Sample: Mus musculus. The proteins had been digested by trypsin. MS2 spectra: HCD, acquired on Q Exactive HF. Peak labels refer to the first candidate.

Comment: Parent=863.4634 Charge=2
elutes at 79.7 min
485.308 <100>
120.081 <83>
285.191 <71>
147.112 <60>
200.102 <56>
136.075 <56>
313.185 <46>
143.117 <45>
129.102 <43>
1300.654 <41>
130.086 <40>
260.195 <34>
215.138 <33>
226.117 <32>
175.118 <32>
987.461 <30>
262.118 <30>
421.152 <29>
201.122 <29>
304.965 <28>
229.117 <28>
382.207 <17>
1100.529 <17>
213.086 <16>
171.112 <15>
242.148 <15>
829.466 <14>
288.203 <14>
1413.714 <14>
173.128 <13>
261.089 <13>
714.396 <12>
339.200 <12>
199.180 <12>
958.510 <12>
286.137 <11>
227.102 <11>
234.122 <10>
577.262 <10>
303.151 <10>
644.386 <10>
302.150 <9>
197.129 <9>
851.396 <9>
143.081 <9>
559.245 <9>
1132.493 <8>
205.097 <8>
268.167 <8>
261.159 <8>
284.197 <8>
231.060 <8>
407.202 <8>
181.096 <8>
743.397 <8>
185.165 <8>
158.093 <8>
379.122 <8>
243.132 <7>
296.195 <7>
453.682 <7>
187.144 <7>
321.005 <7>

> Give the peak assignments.
147.112: y1 +K, 260.195: y2 +L, 485.308: y4 +PQ, 743.397: y6 +EE, 987.461: y8 +DE, 1100.529: y9 +L, 1300.654: y11 +SL, 143.081: b2 +AA, 200.102: b3 +G, 313.185: b4 +I, 129.102: y1-H2O, 130.086: y1-NH3, 285.191: a4, 242.148: internal AGI, 284.197: internal GII, 339.200: internal PQL

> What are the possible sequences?
AAGIISLLDEEEPQLK (99%)

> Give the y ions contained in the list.
y1, y2, y4, y6, y8, y9 and y11.

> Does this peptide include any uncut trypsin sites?
None present.